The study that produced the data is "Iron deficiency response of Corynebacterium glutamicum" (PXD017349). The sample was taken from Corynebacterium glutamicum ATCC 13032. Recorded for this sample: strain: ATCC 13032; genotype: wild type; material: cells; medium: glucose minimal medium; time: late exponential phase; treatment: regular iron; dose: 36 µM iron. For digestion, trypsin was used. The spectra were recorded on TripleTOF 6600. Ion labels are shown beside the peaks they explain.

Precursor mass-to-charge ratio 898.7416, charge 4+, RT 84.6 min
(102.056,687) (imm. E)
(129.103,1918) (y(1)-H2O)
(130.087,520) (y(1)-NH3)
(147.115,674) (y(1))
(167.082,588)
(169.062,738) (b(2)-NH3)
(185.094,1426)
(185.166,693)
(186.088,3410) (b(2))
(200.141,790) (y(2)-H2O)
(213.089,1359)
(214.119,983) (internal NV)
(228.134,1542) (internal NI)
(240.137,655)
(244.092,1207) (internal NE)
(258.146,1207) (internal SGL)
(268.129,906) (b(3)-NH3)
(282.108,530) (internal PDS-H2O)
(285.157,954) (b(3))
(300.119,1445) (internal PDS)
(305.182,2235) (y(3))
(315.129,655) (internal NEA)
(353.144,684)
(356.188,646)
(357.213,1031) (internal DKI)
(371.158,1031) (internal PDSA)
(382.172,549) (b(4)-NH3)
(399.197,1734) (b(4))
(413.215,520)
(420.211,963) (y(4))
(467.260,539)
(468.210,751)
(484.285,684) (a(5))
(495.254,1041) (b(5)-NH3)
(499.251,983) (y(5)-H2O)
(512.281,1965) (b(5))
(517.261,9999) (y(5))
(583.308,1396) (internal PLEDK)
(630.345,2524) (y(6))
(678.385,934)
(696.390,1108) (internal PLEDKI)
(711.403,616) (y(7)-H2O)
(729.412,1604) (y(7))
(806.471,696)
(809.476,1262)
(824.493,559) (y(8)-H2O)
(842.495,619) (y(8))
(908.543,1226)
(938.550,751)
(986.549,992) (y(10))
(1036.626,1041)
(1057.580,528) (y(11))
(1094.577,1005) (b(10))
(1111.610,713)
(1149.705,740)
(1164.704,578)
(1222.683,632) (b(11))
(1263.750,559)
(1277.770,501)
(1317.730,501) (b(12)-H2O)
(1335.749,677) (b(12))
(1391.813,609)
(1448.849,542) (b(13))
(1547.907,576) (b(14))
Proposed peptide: ANVNIKPLEDKILVQINEAETTTASGLVIPDSAK
Conf.: very strong, 99%
Chemical formula: C157H267N41O54 | Calculated mass: 3590.9407 Da | Mass error: -0.9 ppm | Bonds covered: 18 of 33 | Protein: Co-chaperonin GroES (groES, Q8NSS1) | Location: 2-35 | Protein's organism: Corynebacterium glutamicum | Precursor neutral mass: 3590.937 Da | Order taken from the database: A1-N2, K6-D10, Q15-T23, S25-G26, S32-A33